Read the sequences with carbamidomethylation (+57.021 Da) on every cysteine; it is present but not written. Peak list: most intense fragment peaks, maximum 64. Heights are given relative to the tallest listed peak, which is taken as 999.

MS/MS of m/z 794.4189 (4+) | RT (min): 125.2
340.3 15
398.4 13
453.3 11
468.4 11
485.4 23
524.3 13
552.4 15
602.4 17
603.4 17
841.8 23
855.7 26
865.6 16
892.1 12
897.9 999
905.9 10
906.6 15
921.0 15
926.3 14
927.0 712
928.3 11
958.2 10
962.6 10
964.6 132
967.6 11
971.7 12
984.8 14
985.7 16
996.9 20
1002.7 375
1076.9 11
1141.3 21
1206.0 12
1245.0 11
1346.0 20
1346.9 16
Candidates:
1. AVNLSPALQEDLLTGHVTAILDQGTHFEGK - 0.90
Chemical formula: C140H224N38O46; Theoretical neutral mass: 3173.6357 Da; Precursor error: +3.4 ppm; Backbone bonds with an ion: 6 of 29; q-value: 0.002; From protein: Cell shape determination protein CcmA (Bd3904, Q6MGM1); Organism: Bdellovibrio bacteriovorus
Identified fragments:
- b5, 485.4
- y23+++, 841.8
- y16++, 855.7
- y25+++, 897.9
- y27+++, 964.6
- y28+++, 1002.7
- y21++, 1141.3

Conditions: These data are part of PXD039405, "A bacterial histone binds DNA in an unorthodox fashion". Conditions of this sample: organism: Bdellovibrio bacteriovorus; material: cells; extract: sucrose gradient top fraction (soluble cytosolic proteins); method: LTQ Orbitrap Velos, CID, 120 min stepped gradient. The proteins were cleaved with trypsin. Dissociation method: CID. Fragment tolerance: 0.5 m/z.